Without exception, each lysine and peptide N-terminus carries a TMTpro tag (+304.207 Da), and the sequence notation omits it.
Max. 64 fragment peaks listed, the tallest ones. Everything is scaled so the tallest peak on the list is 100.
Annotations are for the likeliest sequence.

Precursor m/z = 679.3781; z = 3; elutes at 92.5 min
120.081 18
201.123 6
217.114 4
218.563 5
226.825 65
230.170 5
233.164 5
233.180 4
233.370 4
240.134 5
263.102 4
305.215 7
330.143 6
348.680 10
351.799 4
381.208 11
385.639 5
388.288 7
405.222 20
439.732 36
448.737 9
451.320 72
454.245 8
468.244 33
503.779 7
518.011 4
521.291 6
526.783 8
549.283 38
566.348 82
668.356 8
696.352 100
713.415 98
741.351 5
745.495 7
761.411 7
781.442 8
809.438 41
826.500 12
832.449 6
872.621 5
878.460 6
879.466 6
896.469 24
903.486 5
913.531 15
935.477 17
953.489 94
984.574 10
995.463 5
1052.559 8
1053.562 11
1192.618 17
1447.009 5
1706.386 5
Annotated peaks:
451.32: y1 +K
566.35: y2 +D
713.42: y3 +F
826.50: y4 +L
913.53: y5 +S
984.57: y6 +A
549.28: b2 +DE
696.35: b3 +F
809.44: b4 +L
896.47: b5 +S
953.49: b6 +G
1052.56: b7 +V
878.46: b5-H2O
935.48: b6-H2O
1192.62: b9-H2O
521.29: a2
668.36: a3
781.44: a4
201.12: int(LS)
263.10: int(FD)
120.08: Imm-F
305.22: whole tag
879.47: b5-H2O isotope
Candidate: DEFLSGVASLFDK (0.99)
Theoretical neutral mass: 2035.1123 Da
Precursor mass error: +0.1 ppm
Bond coverage: 11 of 12
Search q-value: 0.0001
Protein: DegT/DnrJ/EryC1/StrS family protein (Bd2251, Q6MKX5)
Residues: 43-55
Precursor neutral mass: 2035.112 Da
Stretches of unproven order: D1-E2

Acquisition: In terms of species, the sample is from Bdellovibrio bacteriovorus HD100. Recorded for this sample: strain: HD100 and K-12 MG1655; material: cell pellet; genotype: wild type; medium: Ca/HEPES buffer. Protease used: trypsin. Acquisition instrument: Orbitrap Fusion Lumos.